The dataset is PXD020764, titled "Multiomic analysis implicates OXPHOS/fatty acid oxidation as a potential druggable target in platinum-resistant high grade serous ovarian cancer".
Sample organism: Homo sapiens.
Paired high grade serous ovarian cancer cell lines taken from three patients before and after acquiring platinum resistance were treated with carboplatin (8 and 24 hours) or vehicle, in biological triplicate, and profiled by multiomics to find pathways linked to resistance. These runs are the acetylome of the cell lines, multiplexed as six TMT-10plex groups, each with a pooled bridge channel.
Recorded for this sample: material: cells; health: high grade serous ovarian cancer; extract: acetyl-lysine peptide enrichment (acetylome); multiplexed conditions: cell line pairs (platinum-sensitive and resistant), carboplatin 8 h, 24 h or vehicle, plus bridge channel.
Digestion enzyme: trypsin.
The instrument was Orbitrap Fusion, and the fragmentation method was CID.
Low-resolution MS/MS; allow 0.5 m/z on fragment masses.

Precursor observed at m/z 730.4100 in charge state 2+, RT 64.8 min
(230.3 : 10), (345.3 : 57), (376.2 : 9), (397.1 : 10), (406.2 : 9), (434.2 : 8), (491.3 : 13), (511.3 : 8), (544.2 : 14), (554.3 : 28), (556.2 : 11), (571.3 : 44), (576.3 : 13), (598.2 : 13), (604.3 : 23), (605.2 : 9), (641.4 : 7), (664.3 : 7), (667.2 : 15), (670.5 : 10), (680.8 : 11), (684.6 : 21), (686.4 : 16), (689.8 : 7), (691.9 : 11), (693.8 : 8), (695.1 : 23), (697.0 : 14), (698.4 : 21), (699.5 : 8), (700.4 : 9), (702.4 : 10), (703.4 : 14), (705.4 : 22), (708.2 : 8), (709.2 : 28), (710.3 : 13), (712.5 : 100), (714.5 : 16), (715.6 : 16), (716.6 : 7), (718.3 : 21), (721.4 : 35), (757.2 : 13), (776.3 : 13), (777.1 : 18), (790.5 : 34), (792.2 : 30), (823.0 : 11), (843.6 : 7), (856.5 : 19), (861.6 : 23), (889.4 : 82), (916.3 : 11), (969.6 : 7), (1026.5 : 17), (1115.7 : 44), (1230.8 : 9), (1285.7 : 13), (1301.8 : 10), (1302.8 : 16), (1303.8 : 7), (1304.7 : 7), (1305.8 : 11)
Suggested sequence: [+229.1629]-GFGLEGVPEK[+42.0106]R
How sure: 0.99
Competing matches: nothing close
Mods: a TMT 6/10/11-plex tag on the N-terminus and acetylation on K10
Chemical formula: C63[13C]4H107N16[15N]O19
Bonds covered: 7 of 10
From protein: Transcription factor 20 (TCF20, Q9UGU0)
Residues: 437-447
Order not shown by the fragments: G1-F2, E5-G6, P8-E9
Matched peaks: 345.3: y2+ | 406.2: a2+ | 434.2: b2+ | 491.3: b3+ | 554.3: y4-NH3+ | 571.3: y4+ | 576.3: a4+ | 604.3: b4+ | 605.2: b4+ isotope | 705.4: a5+ | 721.4: parent-H2O++ | 790.5: b6+ | 856.5: y7+ | 861.6: a7+ | 889.4: b7+ | 969.6: y8+ | 1026.5: y9+ | 1115.7: b9+ | 1285.7: b10+